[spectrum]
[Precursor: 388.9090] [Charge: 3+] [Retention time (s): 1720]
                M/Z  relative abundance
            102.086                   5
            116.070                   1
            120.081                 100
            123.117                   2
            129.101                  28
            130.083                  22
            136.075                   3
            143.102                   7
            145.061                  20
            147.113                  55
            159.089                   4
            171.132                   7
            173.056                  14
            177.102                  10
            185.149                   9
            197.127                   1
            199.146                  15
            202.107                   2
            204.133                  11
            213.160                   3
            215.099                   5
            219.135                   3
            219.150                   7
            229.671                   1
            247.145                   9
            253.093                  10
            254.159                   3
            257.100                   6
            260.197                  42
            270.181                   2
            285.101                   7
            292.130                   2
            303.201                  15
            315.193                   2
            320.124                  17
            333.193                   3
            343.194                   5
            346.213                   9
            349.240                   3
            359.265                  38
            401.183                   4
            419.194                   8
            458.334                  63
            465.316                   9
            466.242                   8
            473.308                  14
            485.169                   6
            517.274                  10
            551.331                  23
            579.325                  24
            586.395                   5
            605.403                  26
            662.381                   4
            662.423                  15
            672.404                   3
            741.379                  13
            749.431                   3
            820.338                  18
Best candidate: PRDPLIGIVGK
Probability: 99%
Lower-ranked matches: none found
Mods: none
Formula: C53H93N15O14
Explained intensity: 25%
Bonds covered: 8 of 10
Precursor neutral mass: 1163.705 Da
Order not shown by the fragments: P1-R2, D3-P4
Identified fragments:
129.101  y(1)-18
147.113  y(1)
204.133  y(2)
254.159  b(2)
303.201  y(3)
466.242  b(4)
473.308  y(5)
551.331  a(5)
579.325  b(5)
586.395  y(6)
749.431  b(7)

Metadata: Digestion protease: trypsin.